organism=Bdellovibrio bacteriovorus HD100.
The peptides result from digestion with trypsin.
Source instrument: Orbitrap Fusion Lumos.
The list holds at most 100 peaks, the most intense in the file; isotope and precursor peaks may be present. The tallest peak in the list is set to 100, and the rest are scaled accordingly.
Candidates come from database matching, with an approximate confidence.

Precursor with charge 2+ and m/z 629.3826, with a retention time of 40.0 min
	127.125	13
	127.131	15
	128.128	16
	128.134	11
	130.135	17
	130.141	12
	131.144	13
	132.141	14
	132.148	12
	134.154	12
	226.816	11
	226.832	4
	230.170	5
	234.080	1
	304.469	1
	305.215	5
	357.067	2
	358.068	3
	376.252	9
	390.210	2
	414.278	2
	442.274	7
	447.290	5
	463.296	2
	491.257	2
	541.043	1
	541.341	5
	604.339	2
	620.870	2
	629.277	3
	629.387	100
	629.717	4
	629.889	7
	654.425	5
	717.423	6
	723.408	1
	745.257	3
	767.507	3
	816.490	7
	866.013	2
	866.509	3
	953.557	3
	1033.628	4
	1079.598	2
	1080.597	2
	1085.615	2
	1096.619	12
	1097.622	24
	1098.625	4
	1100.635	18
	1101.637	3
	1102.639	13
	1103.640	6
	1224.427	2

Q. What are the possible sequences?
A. [TMTpro]-HVLITGASR (99%)

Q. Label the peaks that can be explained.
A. 127.125 -> tag reporter | 127.131 -> tag reporter | 128.128 -> tag reporter | 128.134 -> tag reporter | 130.135 -> tag reporter | 130.141 -> tag reporter | 131.144 -> tag reporter | 132.141 -> tag reporter | 132.148 -> tag reporter | 134.154 -> tag reporter | 305.215 -> whole tag | 390.210 -> y4 | 414.278 -> a1 | 442.274 -> b1 | 463.296 -> b6^2 | 491.257 -> y5 | 541.341 -> b2 | 604.339 -> y6 | 620.870 -> precursor-NH3^2 | 629.387 -> precursor^2 | 629.889 -> precursor^2 M+1 | 654.425 -> b3 | 717.423 -> y7 | 767.507 -> b4 | 816.490 -> y8

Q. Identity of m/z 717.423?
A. Peak at m/z 717.423, assigned y7: the last 7 residues (LITGASR), charge 1+.